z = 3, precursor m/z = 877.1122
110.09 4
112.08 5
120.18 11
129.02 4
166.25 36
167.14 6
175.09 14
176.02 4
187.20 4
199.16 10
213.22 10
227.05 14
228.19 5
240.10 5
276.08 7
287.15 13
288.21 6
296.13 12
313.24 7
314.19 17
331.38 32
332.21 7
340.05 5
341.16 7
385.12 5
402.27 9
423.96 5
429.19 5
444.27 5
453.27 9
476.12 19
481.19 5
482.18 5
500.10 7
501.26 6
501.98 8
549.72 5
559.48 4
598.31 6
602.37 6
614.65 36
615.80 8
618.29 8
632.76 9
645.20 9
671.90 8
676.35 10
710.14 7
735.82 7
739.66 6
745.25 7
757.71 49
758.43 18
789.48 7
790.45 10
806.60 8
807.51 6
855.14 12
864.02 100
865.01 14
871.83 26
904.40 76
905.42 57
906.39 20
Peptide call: FRGDVTLDPDTANPELILSEDRR
Estimated probability: 99%
Modified residues: none
Monoisotopic mass: 2628.3144 Da
Mass error: +0.2 ppm
Share of listed intensity explained: 41%
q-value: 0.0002
Precursor neutral mass: 2628.315 Da
Order not shown by the fragments: F1-D4, V5-T6, P9-D10, T11-D21
Assigned peaks:
110.09 4 none
112.08 5 none
120.18 11 none
129.02 4 none
166.25 36 y2^2
167.14 6 none
175.09 14 y1
176.02 4 none
187.20 4 none
199.16 10 none
213.22 10 none
227.05 14 none
228.19 5 none
240.10 5 none
276.08 7 a2
287.15 13 b2-17
288.21 6 none
296.13 12 none
313.24 7 y2-18
314.19 17 y2-17
331.38 32 y2
332.21 7 none
340.05 5 none
341.16 7 none
385.12 5 none
402.27 9 none
423.96 5 none
429.19 5 y3-17
444.27 5 none
453.27 9 none
476.12 19 b4
481.19 5 none
482.18 5 none
500.10 7 none
501.26 6 none
501.98 8 none
549.72 5 none
559.48 4 none
598.31 6 none
602.37 6 none
614.65 36 y16^3 or y10^2
615.80 8 none
618.29 8 none
632.76 9 none
645.20 9 b12^2 or y5-17
671.90 8 none
676.35 10 b6
710.14 7 none
735.82 7 none
739.66 6 none
745.25 7 none
757.71 49 y13^2
758.43 18 y6-17
789.48 7 b7
790.45 10 none
806.60 8 none
807.51 6 none
855.14 12 none
864.02 100 none
865.01 14 none
871.83 26 none
904.40 76 b8
905.42 57 none
906.39 20 none

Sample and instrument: Peptides were generated by digestion with trypsin. Spectrometer: Orbitrap Fusion Lumos. Fragment m/z values are accurate only to about 0.5.